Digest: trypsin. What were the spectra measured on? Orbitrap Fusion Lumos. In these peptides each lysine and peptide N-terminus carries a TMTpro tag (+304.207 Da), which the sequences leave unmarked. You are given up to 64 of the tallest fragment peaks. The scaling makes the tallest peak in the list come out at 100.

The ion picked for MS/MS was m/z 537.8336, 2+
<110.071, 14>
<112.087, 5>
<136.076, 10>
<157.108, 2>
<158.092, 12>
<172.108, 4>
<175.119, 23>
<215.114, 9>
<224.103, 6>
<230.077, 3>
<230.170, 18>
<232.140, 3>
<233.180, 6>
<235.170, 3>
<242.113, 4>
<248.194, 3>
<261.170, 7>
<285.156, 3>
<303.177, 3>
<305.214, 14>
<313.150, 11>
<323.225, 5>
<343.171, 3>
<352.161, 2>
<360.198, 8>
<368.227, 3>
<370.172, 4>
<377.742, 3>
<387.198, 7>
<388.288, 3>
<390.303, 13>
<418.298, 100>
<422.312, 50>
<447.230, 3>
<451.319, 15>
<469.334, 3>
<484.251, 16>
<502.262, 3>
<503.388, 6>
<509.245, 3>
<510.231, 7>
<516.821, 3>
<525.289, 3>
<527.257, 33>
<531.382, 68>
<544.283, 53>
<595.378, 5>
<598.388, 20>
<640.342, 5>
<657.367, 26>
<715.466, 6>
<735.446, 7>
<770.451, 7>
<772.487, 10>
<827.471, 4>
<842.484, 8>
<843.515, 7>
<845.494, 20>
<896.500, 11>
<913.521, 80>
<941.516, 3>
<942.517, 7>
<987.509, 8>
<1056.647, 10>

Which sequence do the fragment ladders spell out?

Precursor m/z = 537.8336, charge = 2+, neutral mass = 1073.653 Da.

For the y series, read from the C-terminus and start from water plus a proton (19.018):
y1 175.119: +156.101 = R
y2 232.140: +57.021 = G
y3 303.177: +71.037 = A
y4 360.198: +57.021 = G
y5 447.230: +87.032 = S
y6 544.283: +97.053 = P
y7 657.367: +113.084 = L/I
Last y -> MH+ (whole peptide): 417.29 = L/I with the terminal +304.21

b ions: N-terminus first, starting mass one proton (1.007):
b1 418.298: +417.291 = L/I with the terminal +304.21
b2 531.382: +113.084 = L/I
b4 715.466: +184.084 = perhaps P + S (order unknown)
b5 772.487: +57.021 = G
How far from the last b ion to MH+ minus water? 284.16 = perhaps Q + R (order unknown)

Spectrum assigned to LIPSGAGR (calc. 1073.652 Da). Telling L from I takes more than these masses.

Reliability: 99%
Assignments: imm(R-NH3) = 112.087; y1-H2O = 157.108; y1-NH3 = 158.092; y1 = 175.119; y2-NH3 = 215.114; PSG-H2O internal = 224.103; y2 = 232.140; PSG internal = 242.113; y3 = 303.177; tag ion = 305.214; PSGA internal = 313.150; y4-NH3 = 343.171; y4 = 360.198; PSGAG internal = 370.172; a1 = 390.303; b1 = 418.298; y5 = 447.230; a2 = 503.388; y6-NH3 = 527.257; b2 = 531.382; y6 = 544.283; y7-NH3 = 640.342; y7 = 657.367; b4 = 715.466; b5 = 772.487